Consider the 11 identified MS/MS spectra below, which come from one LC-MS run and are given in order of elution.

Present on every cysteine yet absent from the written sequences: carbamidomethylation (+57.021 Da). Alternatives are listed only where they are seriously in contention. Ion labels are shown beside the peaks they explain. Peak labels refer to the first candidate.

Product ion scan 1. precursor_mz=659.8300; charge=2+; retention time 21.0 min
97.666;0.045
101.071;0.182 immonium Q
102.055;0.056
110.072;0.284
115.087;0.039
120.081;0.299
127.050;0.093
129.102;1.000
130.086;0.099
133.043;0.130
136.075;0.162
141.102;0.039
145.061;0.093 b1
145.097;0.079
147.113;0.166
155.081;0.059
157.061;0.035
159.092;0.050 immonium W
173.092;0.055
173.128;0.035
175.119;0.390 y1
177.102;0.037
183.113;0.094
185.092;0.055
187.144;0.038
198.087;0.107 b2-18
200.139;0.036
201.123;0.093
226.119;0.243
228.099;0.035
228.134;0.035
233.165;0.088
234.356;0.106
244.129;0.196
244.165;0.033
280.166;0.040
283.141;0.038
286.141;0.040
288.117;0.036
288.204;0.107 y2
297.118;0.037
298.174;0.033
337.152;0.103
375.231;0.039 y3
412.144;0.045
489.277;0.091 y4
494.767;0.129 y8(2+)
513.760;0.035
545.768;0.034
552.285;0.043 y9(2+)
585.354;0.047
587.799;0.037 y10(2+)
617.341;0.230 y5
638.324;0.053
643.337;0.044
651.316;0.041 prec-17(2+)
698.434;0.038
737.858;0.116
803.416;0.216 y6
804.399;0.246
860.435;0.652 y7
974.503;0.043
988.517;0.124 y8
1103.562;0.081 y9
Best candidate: [Carbamyl]-TADKGWQNSIR (almost certain, 99%)
Modifications: carbamylation on the N-terminus
Formula: C55H87N19O19
Calculated mass: 1317.6426 Da
Bond coverage: 10 of 10
Precursor neutral mass: 1317.645 Da

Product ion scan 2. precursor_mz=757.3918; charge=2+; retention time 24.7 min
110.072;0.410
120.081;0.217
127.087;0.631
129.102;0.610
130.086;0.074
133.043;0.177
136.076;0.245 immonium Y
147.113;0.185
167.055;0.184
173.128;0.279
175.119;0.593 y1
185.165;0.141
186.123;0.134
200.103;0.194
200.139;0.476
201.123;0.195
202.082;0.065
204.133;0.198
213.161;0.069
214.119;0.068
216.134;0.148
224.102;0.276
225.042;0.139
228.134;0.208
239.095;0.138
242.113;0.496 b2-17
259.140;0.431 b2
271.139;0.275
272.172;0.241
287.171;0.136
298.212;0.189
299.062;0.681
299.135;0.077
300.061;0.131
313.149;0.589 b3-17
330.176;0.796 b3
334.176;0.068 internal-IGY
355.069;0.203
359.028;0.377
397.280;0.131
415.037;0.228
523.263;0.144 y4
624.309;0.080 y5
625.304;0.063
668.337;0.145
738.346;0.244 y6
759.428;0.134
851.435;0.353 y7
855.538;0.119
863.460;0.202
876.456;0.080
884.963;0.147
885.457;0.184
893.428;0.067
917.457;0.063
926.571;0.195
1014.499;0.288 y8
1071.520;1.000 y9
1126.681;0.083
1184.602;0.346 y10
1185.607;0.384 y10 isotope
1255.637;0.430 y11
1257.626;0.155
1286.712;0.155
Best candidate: [Carbamyl]-SKAIGYLNTGYQR (almost certain, 99%)
Modifications: carbamylation on the N-terminus
Formula: C66H104N20O21
Calculated mass: 1512.7685 Da
Bond coverage: 9 of 12
Precursor neutral mass: 1512.769 Da

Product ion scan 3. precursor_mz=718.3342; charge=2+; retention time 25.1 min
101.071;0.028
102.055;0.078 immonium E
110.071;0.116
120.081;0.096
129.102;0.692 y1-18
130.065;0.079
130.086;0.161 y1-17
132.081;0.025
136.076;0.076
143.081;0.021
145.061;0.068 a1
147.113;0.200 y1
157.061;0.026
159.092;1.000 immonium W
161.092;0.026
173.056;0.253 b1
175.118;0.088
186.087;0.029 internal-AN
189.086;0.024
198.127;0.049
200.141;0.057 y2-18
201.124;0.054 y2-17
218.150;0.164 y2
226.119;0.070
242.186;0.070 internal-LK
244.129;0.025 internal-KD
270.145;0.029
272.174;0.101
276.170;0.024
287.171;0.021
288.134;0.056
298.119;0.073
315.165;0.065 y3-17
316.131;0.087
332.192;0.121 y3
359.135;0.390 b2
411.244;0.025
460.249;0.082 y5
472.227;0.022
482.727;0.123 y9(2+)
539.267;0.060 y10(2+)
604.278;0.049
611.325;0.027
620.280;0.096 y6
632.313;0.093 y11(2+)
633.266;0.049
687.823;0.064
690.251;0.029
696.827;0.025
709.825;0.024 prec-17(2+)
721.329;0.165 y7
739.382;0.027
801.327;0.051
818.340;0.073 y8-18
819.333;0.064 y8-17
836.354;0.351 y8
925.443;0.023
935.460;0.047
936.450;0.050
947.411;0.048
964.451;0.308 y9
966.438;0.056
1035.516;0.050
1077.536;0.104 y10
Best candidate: [Carbamyl]-EWLKDTCGANAK (almost certain, 99%)
Modifications: carbamylation on the N-terminus
Formula: C60H94N18O21S
Calculated mass: 1434.6562 Da
Bond coverage: 10 of 11
Precursor neutral mass: 1434.654 Da

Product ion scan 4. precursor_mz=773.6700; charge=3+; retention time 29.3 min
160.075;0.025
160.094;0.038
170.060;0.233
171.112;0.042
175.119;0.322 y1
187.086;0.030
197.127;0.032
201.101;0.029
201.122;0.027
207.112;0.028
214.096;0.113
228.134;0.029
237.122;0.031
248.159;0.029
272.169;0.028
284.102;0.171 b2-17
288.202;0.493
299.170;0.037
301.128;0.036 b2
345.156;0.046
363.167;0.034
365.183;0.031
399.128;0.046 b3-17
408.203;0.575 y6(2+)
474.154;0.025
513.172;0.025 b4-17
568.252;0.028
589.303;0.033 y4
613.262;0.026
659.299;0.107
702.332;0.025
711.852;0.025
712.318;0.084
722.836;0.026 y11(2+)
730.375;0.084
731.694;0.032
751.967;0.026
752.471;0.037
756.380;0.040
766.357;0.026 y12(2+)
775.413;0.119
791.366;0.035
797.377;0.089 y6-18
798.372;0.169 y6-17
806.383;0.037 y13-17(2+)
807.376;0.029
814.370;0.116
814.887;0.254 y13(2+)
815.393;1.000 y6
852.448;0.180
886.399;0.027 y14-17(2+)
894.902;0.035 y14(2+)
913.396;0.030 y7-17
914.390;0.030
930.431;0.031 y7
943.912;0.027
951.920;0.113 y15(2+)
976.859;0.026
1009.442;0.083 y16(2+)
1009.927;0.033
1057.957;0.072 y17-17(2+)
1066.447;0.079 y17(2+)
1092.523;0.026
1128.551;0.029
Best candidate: WNDNCPSWNTIDPEERER isolated at M+1 (highly likely, 90%)
Modifications: only the fixed ones
Formula: C97H140N30O35S
Calculated mass: 2316.9818 Da
Bond coverage: 11 of 17
Precursor neutral mass: 2317.988 Da (M+1 peak)

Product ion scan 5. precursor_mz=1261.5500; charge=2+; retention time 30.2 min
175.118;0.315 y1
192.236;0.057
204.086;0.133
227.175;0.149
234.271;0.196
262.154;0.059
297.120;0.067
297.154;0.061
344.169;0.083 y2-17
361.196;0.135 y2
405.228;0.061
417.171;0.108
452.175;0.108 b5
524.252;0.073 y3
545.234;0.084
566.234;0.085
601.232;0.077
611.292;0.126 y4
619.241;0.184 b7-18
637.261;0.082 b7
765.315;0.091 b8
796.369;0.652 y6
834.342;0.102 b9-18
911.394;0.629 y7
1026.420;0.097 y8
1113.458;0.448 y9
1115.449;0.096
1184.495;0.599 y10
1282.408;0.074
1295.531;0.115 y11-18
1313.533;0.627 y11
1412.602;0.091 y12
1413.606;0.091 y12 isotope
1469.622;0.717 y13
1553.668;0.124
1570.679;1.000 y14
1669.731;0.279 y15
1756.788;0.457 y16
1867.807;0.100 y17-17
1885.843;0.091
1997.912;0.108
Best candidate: YGSGSGQQSVTGVEASDDANSYWR isolated at M+1 (highly likely, 90%)
Modifications: none
Formula: C105H153N31O42
Calculated mass: 2520.0789 Da
Bond coverage: 17 of 23
Precursor neutral mass: 2521.085 Da (M+1 peak)

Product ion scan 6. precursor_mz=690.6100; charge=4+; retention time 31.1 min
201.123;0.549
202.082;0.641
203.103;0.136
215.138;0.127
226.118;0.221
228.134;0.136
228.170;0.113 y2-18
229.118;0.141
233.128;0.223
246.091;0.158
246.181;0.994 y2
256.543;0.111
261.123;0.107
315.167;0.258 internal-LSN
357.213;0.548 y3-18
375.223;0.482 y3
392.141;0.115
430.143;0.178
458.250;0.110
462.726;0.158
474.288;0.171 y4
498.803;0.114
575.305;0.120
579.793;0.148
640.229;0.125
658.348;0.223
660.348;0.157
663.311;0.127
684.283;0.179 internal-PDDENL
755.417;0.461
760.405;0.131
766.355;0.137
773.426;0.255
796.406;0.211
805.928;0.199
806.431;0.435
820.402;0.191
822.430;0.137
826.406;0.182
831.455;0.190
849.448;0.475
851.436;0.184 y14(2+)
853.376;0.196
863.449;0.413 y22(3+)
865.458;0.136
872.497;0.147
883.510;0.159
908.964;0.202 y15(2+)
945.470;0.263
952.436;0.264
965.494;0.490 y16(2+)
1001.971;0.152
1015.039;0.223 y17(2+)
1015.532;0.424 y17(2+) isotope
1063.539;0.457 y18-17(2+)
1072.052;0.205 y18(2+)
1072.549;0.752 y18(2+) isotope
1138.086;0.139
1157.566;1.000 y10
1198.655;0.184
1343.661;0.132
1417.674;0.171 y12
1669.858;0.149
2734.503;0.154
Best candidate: VALSNMNVIDRKPYPDDENLVEVK isolated at M+1 (highly likely, 90%)
Modifications: none
Formula: C120H196N32O40S
Calculated mass: 2757.4007 Da
Bond coverage: 11 of 23
Precursor neutral mass: 2758.411 Da (M+1 peak)

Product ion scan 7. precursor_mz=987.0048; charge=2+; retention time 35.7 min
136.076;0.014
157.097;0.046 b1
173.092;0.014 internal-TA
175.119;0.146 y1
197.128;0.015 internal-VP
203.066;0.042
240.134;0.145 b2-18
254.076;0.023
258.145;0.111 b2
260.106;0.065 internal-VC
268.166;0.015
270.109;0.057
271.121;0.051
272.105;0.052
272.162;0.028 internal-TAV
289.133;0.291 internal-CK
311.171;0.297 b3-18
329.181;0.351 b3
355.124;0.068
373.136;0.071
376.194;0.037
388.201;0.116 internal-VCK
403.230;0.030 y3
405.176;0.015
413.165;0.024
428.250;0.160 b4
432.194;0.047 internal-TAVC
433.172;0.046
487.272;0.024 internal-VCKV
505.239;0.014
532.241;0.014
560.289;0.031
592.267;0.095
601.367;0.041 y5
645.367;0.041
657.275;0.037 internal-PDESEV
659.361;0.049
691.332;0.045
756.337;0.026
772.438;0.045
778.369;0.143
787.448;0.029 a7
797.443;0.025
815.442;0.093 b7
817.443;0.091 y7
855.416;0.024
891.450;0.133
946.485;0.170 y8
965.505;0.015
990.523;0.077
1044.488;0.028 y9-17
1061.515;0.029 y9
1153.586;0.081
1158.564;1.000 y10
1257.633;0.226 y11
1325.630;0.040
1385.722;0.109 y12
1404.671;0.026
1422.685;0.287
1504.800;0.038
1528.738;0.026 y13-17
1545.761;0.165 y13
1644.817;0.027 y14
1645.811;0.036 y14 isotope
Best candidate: [Carbamyl]-ITAVCKVPDESEVVVER (almost certain, 99%)
Modifications: carbamylation on the N-terminus
Formula: C83H141N23O30S
Calculated mass: 1971.9935 Da
Bond coverage: 13 of 16
Precursor neutral mass: 1971.995 Da

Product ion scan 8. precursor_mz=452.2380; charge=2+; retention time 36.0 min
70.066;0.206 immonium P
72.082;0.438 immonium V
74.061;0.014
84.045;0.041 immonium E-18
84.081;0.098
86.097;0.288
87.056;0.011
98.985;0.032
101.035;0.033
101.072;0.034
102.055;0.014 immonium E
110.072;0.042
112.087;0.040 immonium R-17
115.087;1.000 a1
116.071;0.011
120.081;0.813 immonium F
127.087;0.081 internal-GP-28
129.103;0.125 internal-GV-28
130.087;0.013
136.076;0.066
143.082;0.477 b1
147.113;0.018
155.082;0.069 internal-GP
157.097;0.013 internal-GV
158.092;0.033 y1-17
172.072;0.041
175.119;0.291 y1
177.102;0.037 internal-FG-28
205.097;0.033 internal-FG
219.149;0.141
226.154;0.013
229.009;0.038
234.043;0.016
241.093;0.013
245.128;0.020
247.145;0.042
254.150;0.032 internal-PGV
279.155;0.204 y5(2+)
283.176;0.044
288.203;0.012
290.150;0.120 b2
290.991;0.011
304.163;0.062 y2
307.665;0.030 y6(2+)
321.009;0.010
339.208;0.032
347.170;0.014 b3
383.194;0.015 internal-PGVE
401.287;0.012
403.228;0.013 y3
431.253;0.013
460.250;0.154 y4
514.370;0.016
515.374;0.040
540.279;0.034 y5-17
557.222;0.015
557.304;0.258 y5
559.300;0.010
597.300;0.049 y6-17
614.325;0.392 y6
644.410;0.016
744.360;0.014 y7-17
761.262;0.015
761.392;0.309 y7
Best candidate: [Carbamyl]-VFGPGVER (almost certain, 99%)
Modifications: carbamylation on the N-terminus
Formula: C40H62N12O12
Calculated mass: 902.4610 Da
Bond coverage: 7 of 7
Precursor neutral mass: 902.461 Da

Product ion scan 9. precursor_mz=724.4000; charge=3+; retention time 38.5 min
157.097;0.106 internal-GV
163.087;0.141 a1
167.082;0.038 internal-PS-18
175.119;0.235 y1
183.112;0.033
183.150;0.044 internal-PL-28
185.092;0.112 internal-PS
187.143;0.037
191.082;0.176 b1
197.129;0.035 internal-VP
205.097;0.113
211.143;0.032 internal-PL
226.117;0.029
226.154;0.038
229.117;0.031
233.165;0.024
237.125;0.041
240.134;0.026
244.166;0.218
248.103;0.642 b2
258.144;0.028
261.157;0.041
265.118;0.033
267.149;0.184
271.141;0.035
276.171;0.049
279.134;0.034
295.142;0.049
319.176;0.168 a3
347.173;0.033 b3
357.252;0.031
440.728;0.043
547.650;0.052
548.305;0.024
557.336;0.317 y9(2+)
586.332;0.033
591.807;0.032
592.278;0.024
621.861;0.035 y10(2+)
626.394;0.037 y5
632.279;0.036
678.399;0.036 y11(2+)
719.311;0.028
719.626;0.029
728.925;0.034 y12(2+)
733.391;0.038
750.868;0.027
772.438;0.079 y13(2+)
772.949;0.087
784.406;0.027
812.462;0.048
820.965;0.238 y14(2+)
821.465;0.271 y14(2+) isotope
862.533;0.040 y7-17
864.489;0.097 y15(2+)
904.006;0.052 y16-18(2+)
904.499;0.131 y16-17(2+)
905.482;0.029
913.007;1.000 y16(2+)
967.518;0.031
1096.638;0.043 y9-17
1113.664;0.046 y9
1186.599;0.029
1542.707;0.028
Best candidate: [Carbamyl]-FGVPSPSTLEPHPRPLLQR (highly likely, 90%)
Modifications: carbamylation on the N-terminus
Formula: C98H155N29O27
Calculated mass: 2170.1647 Da
Bond coverage: 12 of 18
Precursor neutral mass: 2170.178 Da

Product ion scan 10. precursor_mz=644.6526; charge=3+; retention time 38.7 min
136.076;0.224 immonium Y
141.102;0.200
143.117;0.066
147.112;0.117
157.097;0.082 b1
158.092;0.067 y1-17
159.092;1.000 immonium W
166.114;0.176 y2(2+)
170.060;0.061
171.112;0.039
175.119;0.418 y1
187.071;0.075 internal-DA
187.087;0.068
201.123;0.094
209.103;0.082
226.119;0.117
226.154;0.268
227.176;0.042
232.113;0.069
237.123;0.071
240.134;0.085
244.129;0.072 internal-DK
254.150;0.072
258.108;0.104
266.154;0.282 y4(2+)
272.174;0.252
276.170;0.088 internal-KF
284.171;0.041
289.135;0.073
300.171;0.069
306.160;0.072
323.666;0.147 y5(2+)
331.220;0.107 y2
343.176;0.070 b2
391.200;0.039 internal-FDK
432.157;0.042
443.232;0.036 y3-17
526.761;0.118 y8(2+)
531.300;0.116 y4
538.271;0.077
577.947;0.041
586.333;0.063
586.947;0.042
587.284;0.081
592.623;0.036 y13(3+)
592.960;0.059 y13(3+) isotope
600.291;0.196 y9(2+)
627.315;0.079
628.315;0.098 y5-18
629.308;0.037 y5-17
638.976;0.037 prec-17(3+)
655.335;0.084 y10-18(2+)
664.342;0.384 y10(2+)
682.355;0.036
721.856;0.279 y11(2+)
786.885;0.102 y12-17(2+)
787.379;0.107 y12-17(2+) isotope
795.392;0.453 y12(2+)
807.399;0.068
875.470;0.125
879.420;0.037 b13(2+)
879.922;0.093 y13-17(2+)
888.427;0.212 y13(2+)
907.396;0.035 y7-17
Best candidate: [Carbamyl]-IWFDKFKYDDAERR (almost certain, 99%)
Modifications: carbamylation on the N-terminus
Formula: C89H126N24O25
Calculated mass: 1930.9326 Da
Bond coverage: 10 of 13
Precursor neutral mass: 1930.936 Da

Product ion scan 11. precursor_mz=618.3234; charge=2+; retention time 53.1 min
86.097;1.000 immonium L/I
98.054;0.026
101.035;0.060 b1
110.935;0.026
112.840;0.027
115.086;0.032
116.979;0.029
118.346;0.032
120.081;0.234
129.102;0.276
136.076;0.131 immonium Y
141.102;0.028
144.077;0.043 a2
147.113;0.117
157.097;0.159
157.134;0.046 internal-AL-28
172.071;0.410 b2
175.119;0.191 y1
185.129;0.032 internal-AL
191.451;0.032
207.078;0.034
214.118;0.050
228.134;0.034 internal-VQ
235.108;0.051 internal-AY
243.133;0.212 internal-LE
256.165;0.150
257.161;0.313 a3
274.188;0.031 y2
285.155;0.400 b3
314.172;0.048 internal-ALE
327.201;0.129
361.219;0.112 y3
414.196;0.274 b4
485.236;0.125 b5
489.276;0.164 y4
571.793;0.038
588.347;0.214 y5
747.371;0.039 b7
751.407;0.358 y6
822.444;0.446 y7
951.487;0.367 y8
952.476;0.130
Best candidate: [Carbamyl]-GALEAYVQSVR (almost certain, 99%)
Modifications: carbamylation on the N-terminus
Formula: C53H86N16O18
Calculated mass: 1234.6306 Da
Bond coverage: 10 of 10
Precursor neutral mass: 1234.632 Da

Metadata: The sample originates from Homo sapiens. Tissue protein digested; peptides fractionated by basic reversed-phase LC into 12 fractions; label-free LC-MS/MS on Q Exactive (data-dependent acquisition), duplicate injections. Recorded for this sample: material: lung tissue; clinical group: lung squamous cell carcinoma tumor; method: label-free LC-MS/MS, Q Exactive, basic reversed-phase fractionation; fraction: bRPLC fraction 07. The digest was prepared with trypsin. The method of fragmentation was HCD.